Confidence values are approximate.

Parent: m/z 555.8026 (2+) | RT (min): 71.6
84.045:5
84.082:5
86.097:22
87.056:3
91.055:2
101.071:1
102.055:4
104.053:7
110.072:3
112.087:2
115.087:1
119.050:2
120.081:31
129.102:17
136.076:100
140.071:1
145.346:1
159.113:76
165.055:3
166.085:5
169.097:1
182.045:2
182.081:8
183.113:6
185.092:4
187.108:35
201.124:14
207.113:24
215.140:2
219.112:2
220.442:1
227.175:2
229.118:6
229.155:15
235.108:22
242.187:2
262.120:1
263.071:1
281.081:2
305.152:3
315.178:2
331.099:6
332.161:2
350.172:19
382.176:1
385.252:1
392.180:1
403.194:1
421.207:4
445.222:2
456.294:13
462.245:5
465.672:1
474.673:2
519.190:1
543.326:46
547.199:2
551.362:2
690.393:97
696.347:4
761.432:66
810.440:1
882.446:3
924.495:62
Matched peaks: 229.155 is y2 +PL, 385.252 is y3 +R, 456.294 is y4 +A, 543.326 is y5 +S, 690.393 is y6 +F, 761.432 is y7 +A, 924.495 is y8 +Y, 187.108 is b2 +SV, 350.172 is b3 +Y, 421.207 is b4 +A, 882.446 is b8, 169.097 is b2-18, 332.161 is b3-18, 403.194 is b4-18, 159.113 is a2, 207.113 is internal-YA-28, 219.112 is internal-AF, 235.108 is internal-YA, 315.178 is internal-SAR, 382.176 is internal-YAF, 462.245 is internal-FSAR, 86.097 is imm L/I, 112.087 is imm R-17, 120.081 is imm F, 136.076 is imm Y
Potential peptides:
1. SVYAFSARPL: 0.99
Chemical formula: C52H79N13O14
Precursor error: +3.3 ppm
Share of listed intensity explained: 83%
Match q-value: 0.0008
Protein's organism: Homo sapiens
Order not fixed by the main ion series: S1-V2, P9-L10

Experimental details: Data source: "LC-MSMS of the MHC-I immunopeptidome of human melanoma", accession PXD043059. The specimen is from Homo sapiens. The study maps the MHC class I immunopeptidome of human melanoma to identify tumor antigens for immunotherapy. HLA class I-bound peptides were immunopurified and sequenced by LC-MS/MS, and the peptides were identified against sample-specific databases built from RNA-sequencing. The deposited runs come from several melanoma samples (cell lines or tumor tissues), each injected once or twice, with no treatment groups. Experimental condition: extract: MHC class I immunoprecipitated peptides. The samples were not digested with a protease. These spectra were measured on orbitrap.